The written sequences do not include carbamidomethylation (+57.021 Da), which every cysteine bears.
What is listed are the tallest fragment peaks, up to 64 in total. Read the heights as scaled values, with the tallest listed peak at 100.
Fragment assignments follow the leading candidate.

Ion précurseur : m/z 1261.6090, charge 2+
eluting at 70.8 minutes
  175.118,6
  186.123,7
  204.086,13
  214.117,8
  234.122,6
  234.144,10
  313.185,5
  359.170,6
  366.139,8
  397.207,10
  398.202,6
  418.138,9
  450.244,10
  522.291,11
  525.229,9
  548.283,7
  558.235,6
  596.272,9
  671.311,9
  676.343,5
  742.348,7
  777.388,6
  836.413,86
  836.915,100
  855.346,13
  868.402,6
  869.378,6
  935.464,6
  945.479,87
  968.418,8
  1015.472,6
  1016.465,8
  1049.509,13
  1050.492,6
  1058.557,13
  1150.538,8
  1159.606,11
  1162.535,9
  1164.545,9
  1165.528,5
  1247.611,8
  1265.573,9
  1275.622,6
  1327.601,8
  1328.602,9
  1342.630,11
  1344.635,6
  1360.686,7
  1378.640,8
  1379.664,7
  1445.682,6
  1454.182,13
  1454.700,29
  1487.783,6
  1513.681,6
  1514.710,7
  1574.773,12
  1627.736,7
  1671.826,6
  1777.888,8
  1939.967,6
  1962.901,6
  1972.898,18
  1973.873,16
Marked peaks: 234.14 y2 | 397.21 y3 | 1150.54 y10 | 1265.57 y11 | 1378.64 y12 | 1574.77 y14 | 1671.83 y15 | 836.41 y15++ | 836.92 y15++ M+1
Rank 1: ENNYKTTPPVLDSDGSFFLYSK
Assignment confidence: 85%
Modified residues: none; Formula: C115H168N26O38; Calculated monoisotopic mass: 2521.2013 Da; Mass error: +0.9 ppm; Intensity explained: 31%; Backbone bonds with an ion: 7 of 21; Measured neutral mass: 2521.203 Da

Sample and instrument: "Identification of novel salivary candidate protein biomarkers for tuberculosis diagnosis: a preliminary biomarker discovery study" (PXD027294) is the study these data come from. Sample from Homo sapiens. Saliva from people presenting with symptoms suggestive of tuberculosis was profiled by label-free shotgun proteomics to find candidate diagnostic protein biomarkers. Eleven confirmed TB cases were age-matched with eleven patients with other respiratory diseases, and pooled TB and non-TB samples were also run. Recorded for this sample: material: saliva. The proteins were cleaved with trypsin. Which instrument and fragmentation? Q Exactive and HCD.